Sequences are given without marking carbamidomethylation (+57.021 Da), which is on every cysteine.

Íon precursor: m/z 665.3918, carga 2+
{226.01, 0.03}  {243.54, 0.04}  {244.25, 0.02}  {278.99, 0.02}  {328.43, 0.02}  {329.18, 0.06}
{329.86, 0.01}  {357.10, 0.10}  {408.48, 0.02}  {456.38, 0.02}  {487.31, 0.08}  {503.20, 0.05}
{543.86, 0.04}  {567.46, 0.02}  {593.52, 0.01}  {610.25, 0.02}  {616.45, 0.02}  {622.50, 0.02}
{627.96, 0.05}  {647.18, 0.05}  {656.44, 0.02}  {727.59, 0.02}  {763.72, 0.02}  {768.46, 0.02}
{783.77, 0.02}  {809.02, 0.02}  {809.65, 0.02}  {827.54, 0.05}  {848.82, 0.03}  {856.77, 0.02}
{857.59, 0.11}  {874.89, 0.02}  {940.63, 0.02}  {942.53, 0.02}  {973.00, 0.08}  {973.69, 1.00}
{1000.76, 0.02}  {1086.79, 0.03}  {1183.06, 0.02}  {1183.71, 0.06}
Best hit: GSVIPLFIDQIK
Probability: 99%
PTMs: none
Chemical formula: C63H104N14O17
Monoisotopic mass: 1328.7704 Da
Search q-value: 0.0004
Observed mass: 1328.769 Da
Ion assignments:
| m/z | ion |
|---|---|
| 503.20 | y4+ |
| 973.69 | y8+ |
| 487.31 | y8++ |
| 1086.79 | y9+ |
| 543.86 | y9++ |
| 357.10 | b4+ |
| 827.54 | b8+ |
| 1183.71 | b11+ |
| 627.96 | y11-H2O++ |
| 226.01 | b3-H2O+ |
| 809.65 | b8-H2O+ |
| 329.18 | a4+ |
| 656.44 | p-H2O++ |

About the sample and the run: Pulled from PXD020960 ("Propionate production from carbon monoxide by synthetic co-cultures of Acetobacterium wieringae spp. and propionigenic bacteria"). The study's record names Acetobacterium wieringae and Anaerotignum neopropionicum DSM 3847. Digestion of the proteins employed trypsin. Acquisition: CID on LTQ Orbitrap. Expect fragment mass errors of up to 0.5 m/z.